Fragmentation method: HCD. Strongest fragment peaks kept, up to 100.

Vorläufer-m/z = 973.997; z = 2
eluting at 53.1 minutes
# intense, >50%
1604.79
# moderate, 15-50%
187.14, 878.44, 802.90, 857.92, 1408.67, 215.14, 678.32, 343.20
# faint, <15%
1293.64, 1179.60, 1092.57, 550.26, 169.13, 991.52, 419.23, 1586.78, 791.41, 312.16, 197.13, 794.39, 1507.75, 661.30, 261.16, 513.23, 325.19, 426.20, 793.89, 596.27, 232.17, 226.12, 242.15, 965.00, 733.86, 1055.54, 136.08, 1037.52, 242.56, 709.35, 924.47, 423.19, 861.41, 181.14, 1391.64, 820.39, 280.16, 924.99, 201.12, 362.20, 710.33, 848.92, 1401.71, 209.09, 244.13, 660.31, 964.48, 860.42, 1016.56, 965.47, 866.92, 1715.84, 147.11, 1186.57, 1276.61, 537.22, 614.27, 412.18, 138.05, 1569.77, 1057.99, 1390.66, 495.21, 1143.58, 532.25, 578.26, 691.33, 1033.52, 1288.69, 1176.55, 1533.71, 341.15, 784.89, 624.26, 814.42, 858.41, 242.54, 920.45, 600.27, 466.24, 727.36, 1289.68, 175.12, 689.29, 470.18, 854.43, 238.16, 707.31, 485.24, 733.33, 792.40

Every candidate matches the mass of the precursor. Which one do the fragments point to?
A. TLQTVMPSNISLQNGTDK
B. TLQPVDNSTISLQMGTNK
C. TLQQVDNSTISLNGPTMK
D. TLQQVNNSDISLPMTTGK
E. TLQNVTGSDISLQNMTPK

Answer: B

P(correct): 0.99
Fragment assignments: 147.11 y1, 187.14 a2, 197.13 b2-H2O, 201.12 internal IS, 215.14 b2, 226.12 internal QP, 242.15 internal LQ, 244.13 y2-NH3, 261.16 y2, 312.16 internal PVD, 325.19 b3-H2O, 343.20 b3, 362.20 y3, 419.23 y4, 426.20 internal PVDN, 513.23 internal PVDNS, 532.25 y5-H2O, 550.26 y5, 614.27 internal PVDNST, 660.31 y6-H2O, 661.30 y6-NH3, 678.32 y6, 791.41 y7, 793.89 y15-H2O++, 794.39 y15-NH3++, 802.90 y15++, 857.92 y16-H2O++, 858.41 y16-NH3++, 860.42 y8-H2O, 861.41 y8-NH3, 878.44 y8, 965.00 precursor-H2O++, 991.52 y9, 1092.57 y10, 1179.60 y11, 1276.61 y12-NH3, 1293.64 y12, 1390.66 y13-H2O, 1391.64 y13-NH3, 1408.67 y13, 1507.75 y14, 1586.78 y15-H2O, 1604.79 y15, 1715.84 y16-NH3